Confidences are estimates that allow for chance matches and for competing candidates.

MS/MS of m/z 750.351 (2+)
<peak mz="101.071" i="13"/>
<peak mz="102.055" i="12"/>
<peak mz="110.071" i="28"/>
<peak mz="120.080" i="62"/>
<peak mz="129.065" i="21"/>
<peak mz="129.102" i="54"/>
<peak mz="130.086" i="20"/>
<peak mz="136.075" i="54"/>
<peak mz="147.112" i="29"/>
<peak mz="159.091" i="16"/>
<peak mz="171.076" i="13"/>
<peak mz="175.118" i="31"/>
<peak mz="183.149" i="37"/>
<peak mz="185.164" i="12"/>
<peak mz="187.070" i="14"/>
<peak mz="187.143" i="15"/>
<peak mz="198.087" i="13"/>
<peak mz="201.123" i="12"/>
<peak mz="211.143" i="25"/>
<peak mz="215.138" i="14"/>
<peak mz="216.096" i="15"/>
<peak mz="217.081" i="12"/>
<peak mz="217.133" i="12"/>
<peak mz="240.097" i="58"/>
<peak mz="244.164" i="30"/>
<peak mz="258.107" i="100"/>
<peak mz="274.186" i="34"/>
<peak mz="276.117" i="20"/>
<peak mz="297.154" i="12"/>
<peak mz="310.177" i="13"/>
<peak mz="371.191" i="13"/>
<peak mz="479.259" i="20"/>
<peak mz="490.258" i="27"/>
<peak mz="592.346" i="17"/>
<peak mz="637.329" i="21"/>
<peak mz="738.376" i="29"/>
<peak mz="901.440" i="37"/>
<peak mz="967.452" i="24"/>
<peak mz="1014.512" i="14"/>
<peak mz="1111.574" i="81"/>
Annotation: b4 at 479.26, b5 +I at 592.35, b8 +MED at 967.45, y2-NH3 at 187.07, a2 at 185.16, Imm-E at 102.06, Imm-H at 110.07
Sequence: VIEHIMEDLDTNA
Match confidence: moderate
Observed mass: 1498.687 Da

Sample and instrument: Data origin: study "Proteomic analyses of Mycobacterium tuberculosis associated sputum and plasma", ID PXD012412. The study covers Mycobacterium tuberculosis and Homo sapiens. Recorded for this sample: extract: FASP tryptic digest. The digestion used trypsin. The instrument in this experiment was Q Exactive; ions were fragmented by HCD.